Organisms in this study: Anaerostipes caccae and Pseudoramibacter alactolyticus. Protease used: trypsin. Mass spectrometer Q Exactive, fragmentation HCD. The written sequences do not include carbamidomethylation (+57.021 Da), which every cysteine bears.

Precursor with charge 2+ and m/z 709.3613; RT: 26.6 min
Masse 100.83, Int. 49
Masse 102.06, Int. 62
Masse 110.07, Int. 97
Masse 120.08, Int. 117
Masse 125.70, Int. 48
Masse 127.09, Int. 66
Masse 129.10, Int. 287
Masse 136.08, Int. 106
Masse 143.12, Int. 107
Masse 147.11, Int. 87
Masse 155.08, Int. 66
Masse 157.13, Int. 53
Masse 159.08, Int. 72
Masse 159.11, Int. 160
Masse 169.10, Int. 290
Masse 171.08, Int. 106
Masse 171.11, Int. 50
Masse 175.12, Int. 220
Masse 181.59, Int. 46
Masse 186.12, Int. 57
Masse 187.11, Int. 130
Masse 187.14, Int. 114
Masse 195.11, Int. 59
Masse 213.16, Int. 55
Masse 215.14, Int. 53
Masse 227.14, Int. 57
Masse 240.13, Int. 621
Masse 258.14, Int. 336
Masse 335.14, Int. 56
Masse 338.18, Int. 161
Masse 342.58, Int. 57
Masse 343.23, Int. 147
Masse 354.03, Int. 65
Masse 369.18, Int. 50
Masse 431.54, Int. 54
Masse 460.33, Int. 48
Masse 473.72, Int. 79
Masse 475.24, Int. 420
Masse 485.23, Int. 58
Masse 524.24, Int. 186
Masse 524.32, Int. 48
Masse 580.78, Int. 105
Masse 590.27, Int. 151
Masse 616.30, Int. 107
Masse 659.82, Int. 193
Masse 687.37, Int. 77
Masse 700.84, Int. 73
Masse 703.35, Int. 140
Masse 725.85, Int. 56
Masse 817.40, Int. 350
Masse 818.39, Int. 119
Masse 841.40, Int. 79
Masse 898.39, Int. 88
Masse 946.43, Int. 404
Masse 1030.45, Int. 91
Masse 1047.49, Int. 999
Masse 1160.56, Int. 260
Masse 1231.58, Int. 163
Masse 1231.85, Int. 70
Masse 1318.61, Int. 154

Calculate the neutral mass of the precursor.
Result 1416.708 Da; calc: (m/z − 1.00728) × 2.

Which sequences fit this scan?
VSALTENLDHYR
P(correct): 0.99

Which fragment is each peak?
1047.49 = y(8); 240.13 = b(3)-H2O; 475.24 = y(3); 946.43 = y(7); 817.40 = y(6); 258.14 = b(3); 169.10 = b(2)-H2O; 1160.56 = y(9); 175.12 = y(1); 659.82 = y(11)^2; 524.24 = y(8)^2; 338.18 = y(2); 159.11 = a(2); 590.27 = y(4); 703.35 = y(5); 187.11 = b(2); 187.14 = int LT-CO; 616.30 = y(10)^2; 136.08 = immonium Y; 580.78 = y(9)^2; 110.07 = immonium H; 1030.45 = y(8)-NH3; 473.72 = y(7)^2; 700.84 = p-NH3^2; 159.08 = int SA; 102.06 = immonium E; 215.14 = int LT

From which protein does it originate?
DivIVA domain protein (ANACAC_00303, B0M9T0, Anaerostipes caccae), residues 50 to 61.

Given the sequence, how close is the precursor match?
Calculated m/z 709.3571 implies an error of +5.9 ppm.

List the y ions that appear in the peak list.
y1, y2, y3, y4, y5, y6, y7, y8, y9, y10 and y11.

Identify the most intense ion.
Peak m/z 1047.49 -> y(8): the last 8 residues (TENLDHYR), charge 1+.